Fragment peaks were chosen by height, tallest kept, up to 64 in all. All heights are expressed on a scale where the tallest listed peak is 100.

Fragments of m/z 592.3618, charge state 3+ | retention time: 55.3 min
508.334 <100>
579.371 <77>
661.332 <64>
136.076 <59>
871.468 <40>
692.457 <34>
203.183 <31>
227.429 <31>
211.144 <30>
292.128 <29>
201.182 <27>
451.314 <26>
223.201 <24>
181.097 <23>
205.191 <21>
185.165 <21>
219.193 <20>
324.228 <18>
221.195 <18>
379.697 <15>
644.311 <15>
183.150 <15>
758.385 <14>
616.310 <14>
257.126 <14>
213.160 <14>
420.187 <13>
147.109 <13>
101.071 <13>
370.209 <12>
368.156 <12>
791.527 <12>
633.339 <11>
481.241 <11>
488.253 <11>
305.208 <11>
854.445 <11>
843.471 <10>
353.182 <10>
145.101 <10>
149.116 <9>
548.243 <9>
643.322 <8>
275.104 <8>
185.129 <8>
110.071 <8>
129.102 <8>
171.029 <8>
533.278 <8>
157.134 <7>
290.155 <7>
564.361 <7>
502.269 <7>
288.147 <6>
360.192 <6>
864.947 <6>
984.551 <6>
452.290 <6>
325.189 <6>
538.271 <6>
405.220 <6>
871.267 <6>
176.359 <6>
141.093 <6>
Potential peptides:
#1 YQQAGLPLIVLAGK[iTRAQ8plex], high, 99%
PTMs: an iTRAQ 8-plex tag on K14
Molecular formula: C76[13C]7H139N20[15N]O21
Backbone bonds with an ion: 11 of 13
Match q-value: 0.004
Residues whose order the peaks leave open: Y1-Q2, A4-G5
Explained peaks:
ion	m/z
imm. Q	101.071
imm. Y	136.076
int. LA-CO	157.134
int. LP-CO	183.150
int. LA	185.129
int. IV-CO	185.165
int. LP	211.144
int. IV	213.160
int. QQ	257.126
b2-NH3	275.104
b2	292.128
int. LPL	324.228
int. QAGL	370.209
b3	420.187
y1	451.314
y2	508.334
b5	548.243
y3	579.371
b6-H2O	643.322
b6-NH3	644.311
b6	661.332
y4	692.457
b7	758.385
y5	791.527
a8	843.471
b8-NH3	854.445
b8	871.468
b9	984.551

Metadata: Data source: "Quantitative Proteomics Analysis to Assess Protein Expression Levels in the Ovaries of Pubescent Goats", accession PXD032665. Origin (species): Capra hircus. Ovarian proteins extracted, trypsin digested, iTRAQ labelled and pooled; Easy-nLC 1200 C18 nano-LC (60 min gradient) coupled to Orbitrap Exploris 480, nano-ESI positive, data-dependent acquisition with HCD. Digest: trypsin.